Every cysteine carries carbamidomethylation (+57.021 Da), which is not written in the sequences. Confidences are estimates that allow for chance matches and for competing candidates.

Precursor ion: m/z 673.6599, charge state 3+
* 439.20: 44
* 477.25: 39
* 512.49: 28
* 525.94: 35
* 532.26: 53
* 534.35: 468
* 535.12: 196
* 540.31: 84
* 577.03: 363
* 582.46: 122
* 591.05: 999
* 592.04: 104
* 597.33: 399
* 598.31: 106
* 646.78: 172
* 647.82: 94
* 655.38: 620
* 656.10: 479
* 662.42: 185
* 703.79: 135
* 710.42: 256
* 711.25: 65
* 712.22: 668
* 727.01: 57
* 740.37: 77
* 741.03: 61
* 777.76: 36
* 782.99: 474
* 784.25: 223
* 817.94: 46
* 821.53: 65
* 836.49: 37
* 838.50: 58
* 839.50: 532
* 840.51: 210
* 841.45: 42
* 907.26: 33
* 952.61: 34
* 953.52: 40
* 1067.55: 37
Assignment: TGVHHYSGNNIELGTACGK[+4.0251] (prob. 99%)
Chemical formula: C84H127[2H]4N27O29S | Mass error: +0.0 ppm | Matched intensity: 57% | Bonds covered: 8 of 18 | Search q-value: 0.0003 | From protein: Large ribosomal subunit protein eL30 (RPL30, P62888) | Protein positions: 69-87 | Organism: Homo sapiens | Measured neutral mass: 2017.958 Da | Order not shown by the fragments: T1-H5, Y6-N9, A16-K19
What each peak is:
- 439.20: y4
- 532.26: b5
- 540.31: y5
- 591.05: y11²⁺ or b11²⁺
- 597.33: y6
- 598.31: y6 M+1
- 646.78: b12-NH3²⁺ or b12-H2O²⁺
- 655.38: b12²⁺
- 710.42: y7
- 711.25: y7 M+1
- 712.22: b13²⁺
- 740.37: b14²⁺
- 839.50: y8
- 840.51: y8 M+1
- 952.61: y9
- 953.52: b9
- 1067.55: b10

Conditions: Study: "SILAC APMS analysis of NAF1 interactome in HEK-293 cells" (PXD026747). Sample organism: Homo sapiens. Conditions of this sample: strain: Flp-In T-REx 293; material: cells; time: 3 h induction. Proteolytic enzyme: trypsin. The instrument in this experiment was LTQ Orbitrap Elite. Fragment m/z values are accurate only to about 0.5.